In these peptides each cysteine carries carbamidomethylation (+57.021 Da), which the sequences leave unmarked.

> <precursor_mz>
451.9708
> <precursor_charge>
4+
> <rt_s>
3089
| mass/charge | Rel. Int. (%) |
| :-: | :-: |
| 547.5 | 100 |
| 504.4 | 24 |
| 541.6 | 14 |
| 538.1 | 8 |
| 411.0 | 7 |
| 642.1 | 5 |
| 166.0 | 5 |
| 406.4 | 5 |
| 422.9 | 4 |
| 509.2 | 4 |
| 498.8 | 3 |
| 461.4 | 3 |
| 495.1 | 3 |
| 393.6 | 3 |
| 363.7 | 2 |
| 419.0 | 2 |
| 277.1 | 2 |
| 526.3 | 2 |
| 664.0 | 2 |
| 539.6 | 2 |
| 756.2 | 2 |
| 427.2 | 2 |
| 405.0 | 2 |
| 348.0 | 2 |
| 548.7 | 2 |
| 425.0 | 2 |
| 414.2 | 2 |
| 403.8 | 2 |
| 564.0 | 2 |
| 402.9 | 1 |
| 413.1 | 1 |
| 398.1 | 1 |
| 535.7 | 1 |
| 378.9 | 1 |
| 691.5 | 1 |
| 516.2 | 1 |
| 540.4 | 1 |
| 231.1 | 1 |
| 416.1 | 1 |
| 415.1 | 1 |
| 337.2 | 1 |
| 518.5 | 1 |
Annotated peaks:
  166.0 y1
  277.1 y2-H2O
  504.4 b13 3+
  538.1 a5
  541.6 b14-H2O 3+ or b14-NH3 3+
  547.5 b14 3+
Plausible peptides:
- DAKNHEILHSHVEEF | very high, 99%
Formula: C79H117N23O26; Theoretical neutral mass: 1803.8540 Da; Intensity explained: 66%; Bond coverage: 2 of 14; From protein: Vigilin 1 (vgl1, O59810); Location: 732-746; Organism: Schizosaccharomyces pombe; Measured neutral mass: 1803.854 Da; Order taken from the database: D1-E13

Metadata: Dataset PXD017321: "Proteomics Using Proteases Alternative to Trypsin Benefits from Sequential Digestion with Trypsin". The sample was obtained from Schizosaccharomyces pombe OY26. Recorded for this sample: strain: oy26; material: whole cell lysate; extract: in-gel digest with AspN. Enzyme: Asp-N. Recorded with CID fragmentation (instrument: LTQ Orbitrap Elite). Expect fragment mass errors of up to 0.5 m/z.